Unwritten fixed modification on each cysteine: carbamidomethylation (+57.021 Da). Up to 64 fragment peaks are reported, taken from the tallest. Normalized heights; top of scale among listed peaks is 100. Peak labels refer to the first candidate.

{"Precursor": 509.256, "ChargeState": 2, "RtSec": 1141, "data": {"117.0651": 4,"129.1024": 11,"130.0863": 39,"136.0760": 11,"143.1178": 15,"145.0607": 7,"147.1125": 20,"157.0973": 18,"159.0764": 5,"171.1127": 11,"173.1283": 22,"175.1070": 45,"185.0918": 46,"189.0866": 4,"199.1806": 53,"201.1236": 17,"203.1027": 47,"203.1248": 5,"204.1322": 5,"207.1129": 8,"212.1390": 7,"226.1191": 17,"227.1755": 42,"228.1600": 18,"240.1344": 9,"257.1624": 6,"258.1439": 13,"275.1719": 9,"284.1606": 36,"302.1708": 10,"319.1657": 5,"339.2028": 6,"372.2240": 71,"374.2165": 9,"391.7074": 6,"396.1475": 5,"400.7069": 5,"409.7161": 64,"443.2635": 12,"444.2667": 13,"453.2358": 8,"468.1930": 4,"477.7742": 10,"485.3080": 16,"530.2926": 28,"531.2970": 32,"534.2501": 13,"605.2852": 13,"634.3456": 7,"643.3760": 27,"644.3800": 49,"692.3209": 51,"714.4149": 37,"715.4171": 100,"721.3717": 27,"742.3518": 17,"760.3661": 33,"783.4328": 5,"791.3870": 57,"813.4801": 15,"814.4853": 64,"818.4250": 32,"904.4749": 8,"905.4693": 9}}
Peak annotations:
  117.0651 a2
  129.1024 y1-H2O
  130.0863 y1-NH3
  145.0607 b2
  147.1125 y1
  240.1344 b3-H2O
  257.1624 y2-H2O
  258.1439 b3
  275.1719 y2
  485.3080 y4
  742.3518 y6-H2O
  760.3661 y6
Putative IDs:
- SGIS[Formyl]CPIQK (low)

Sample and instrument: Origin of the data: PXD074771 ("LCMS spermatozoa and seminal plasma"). This one is from Equus caballus. Sample details: material: seminal plasma. The sample was digested using trypsin. Fragmentation by HCD; spectra measured on Q Exactive HF.